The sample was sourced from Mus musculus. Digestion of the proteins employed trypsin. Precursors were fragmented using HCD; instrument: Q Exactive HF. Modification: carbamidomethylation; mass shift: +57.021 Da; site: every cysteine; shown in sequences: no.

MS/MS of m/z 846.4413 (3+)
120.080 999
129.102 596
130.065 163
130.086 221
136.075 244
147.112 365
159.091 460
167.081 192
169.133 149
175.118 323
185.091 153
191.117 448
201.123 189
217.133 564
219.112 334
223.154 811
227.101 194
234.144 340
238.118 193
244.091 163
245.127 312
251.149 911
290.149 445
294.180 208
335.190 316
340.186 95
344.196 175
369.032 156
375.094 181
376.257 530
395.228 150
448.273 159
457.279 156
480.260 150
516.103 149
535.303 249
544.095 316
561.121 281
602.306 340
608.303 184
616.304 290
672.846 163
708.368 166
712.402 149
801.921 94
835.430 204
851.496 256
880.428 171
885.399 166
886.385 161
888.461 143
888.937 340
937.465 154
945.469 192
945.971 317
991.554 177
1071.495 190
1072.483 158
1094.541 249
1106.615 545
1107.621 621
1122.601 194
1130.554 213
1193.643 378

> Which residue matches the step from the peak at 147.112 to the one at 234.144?
Subtraction gives 87.032, which matches the residue mass of serine (S) (87.032).

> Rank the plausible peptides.
- HLDLENITTGHLAMETLLSLTSK (near certain)

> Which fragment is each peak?
129.10 y1-H2O, 130.09 y1-NH3, 147.11 y1, 223.15 a2, 234.14 y2, 251.15 b2, 335.19 y3, 448.27 y4, 535.30 y5, 608.30 b5, 616.30 b11 2+, 672.85 b12 2+, 708.37 b13 2+, 835.43 b7, 880.43 b16-NH3 2+, 888.94 b16 2+, 945.47 b17 2+, 945.97 b17 2+ 13C, 991.55 y9, 1094.54 b10, 1122.60 y10, 1193.64 y11

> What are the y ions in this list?
y1, y2, y3, y4, y5, y9, y10 and y11.